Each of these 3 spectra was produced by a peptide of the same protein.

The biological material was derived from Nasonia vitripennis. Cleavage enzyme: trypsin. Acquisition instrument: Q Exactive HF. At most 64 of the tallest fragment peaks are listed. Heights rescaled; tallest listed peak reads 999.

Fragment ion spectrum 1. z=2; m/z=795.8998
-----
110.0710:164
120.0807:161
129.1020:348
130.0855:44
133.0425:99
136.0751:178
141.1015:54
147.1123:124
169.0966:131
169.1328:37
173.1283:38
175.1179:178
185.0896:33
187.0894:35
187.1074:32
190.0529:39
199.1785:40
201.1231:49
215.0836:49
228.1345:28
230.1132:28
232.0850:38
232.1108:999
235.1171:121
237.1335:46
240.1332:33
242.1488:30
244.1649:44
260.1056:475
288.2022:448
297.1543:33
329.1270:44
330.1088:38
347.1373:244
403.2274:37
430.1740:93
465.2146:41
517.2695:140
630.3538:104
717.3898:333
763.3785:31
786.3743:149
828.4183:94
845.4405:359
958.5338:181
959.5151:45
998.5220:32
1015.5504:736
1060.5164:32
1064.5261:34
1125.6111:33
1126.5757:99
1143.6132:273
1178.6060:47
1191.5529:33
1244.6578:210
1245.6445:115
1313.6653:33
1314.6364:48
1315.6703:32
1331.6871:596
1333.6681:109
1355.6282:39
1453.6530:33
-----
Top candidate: C[+57.0215]VSTQGLQSLNDLR (99%)
Marked peaks: y1 = 175.1179; y2 = 288.2022; y3 = 403.2274; y4 = 517.2695; y5 = 630.3538; y6 = 717.3898; y7 = 845.4405; y8 = 958.5338; y9 = 1015.5504; y10 = 1143.6132; y11 = 1244.6578; y12 = 1331.6871; b2 = 260.1056; b3 = 347.1373; y7-NH3 = 828.4183; y9-NH3 = 998.5220; y10-H2O = 1125.6111; y10-NH3 = 1126.5757; y12-H2O = 1313.6653; b3-H2O = 329.1270; b4-H2O = 430.1740; a1 = 133.0425; a2 = 232.1108; int. VS-H2O = 169.0966; int. SL-CO = 173.1283; int. VS = 187.1074; int. SL = 201.1231; int. LN = 228.1345; int. TQ = 230.1132; int. LQ = 242.1488

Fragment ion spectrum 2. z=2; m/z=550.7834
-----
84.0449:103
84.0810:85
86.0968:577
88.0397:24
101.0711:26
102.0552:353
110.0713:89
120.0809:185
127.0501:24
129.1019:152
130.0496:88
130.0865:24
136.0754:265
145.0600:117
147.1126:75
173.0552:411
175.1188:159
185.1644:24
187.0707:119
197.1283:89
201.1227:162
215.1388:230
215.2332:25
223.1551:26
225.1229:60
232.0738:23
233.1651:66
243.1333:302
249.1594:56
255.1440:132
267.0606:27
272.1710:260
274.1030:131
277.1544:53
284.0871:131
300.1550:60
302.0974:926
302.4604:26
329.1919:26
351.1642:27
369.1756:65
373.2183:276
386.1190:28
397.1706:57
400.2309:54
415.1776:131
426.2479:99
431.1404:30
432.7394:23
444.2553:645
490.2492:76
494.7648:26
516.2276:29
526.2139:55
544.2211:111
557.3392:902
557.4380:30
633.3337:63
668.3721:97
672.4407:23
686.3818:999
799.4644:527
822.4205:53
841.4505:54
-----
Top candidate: DGELEIATPR (99%)
Marked peaks: y1 = 175.1188; y2 = 272.1710; y3 = 373.2183; y4 = 444.2553; y5 = 557.3392; y6 = 686.3818; y7 = 799.4644; b2 = 173.0552; b3 = 302.0974; b4 = 415.1776; b5 = 544.2211; y2-NH3 = 255.1440; y4-H2O = 426.2479; y6-H2O = 668.3721; b3-H2O = 284.0871; b4-H2O = 397.1706; b5-H2O = 526.2139; a1 = 88.0397; a2 = 145.0600; a3 = 274.1030; a5 = 516.2276; int. GE = 187.0707; int. EL-CO = 215.1388; int. EL-H2O = 225.1229; int. EL = 243.1333; int. GEL = 300.1550; E-H2O immonium = 84.0449; L/I immonium = 86.0968; E immonium = 102.0552

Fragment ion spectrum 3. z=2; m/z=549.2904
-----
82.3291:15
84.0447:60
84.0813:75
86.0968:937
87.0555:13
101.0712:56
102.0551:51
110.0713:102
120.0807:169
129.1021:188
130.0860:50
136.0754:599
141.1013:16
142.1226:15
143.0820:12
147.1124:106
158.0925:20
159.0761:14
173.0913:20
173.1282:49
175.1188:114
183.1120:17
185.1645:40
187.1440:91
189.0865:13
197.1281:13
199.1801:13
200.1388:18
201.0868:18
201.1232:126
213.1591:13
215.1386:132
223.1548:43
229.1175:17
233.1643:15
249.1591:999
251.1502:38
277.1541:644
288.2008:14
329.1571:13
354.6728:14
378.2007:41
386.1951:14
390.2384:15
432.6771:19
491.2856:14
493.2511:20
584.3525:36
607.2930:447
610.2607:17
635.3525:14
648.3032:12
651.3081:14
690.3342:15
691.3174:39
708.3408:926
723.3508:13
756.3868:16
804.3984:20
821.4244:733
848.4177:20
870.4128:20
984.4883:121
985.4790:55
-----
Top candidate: IYITGGFNGR (99%)
Marked peaks: y1 = 175.1188; y4 = 493.2511; y6 = 607.2930; y7 = 708.3408; y7^2 = 354.6728; y8 = 821.4244; y9 = 984.4883; b2 = 277.1541; b3 = 390.2384; b4 = 491.2856; y1-NH3 = 158.0925; y3-NH3 = 329.1571; y7-H2O = 690.3342; y7-NH3 = 691.3174; y8-NH3 = 804.3984; a2 = 249.1591; int. TG = 159.0761; int. IT-CO = 187.1440; int. IT-H2O = 197.1281; int. IT = 215.1386; int. YIT = 378.2007; L/I immonium = 86.0968; N immonium = 87.0555; F immonium = 120.0807; Y immonium = 136.0754

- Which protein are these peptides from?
  Kelch-like protein diablo (A0A7M7Q1C6).

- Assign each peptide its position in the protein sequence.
  CVSTQGLQSLNDLR (58-71), DGELEIATPR (315-324), IYITGGFNGR (473-482).

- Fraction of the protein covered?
  34 out of 672 residues (5%).